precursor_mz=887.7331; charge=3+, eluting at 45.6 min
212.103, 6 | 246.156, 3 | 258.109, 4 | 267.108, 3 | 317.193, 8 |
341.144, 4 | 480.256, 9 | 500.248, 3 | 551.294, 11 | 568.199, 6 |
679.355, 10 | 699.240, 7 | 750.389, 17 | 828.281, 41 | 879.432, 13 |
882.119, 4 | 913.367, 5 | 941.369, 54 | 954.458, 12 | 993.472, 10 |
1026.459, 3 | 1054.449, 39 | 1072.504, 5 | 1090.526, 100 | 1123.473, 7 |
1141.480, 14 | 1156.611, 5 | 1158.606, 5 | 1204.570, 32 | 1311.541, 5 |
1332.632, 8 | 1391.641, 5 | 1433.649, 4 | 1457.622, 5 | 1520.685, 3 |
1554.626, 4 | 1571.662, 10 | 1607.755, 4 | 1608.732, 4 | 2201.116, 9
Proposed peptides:
1) HEDGEMEIISSTQNPNEAQAYAAR (prob. 0.99)
Mods: none | Calculated monoisotopic mass: 2660.1773 Da | From protein: xanthine dehydrogenase (SMACR_04084, A0A8S8ZLZ7) | Species: Sordaria macrospora | Residues whose order the peaks leave open: H1-E2, D3-E5, S11-T12, A23-R24
Explained peaks:
* 1090.53 = y10
* 941.37 = b8
* 828.28 = b7
* 1054.45 = b9
* 1204.57 = y11
* 750.39 = y7
* 1141.48 = b10
* 879.43 = y8
* 551.29 = y5
* 679.36 = y6
* 993.47 = y9
* 1571.66 = b14
* 480.26 = y4
* 317.19 = y3
* 1332.63 = y12
* 699.24 = b6
* 1123.47 = b10-H2O
* 212.10 = internal NP
* 568.20 = b5
* 1311.54 = b12-H2O
* 1457.62 = b13
* 913.37 = a8
* 341.14 = internal PNE
* 1554.63 = b14-NH3
* 246.16 = y2
* 267.11 = b2
* 1026.46 = a9

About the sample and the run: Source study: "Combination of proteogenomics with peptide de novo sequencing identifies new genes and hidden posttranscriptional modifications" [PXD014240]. The sample is from Sordaria macrospora. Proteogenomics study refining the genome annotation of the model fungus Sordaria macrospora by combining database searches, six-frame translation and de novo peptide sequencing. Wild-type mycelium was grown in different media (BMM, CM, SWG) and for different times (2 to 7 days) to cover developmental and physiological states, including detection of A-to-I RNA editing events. Sample conditions: strain: R19027 (wild type); genotype: wild type; genome: PRJNA391581; material: mycelium; time: 7 days; medium: BMM liquid medium; method: trypsin digestion, pH 8. Proteolytic enzyme: trypsin.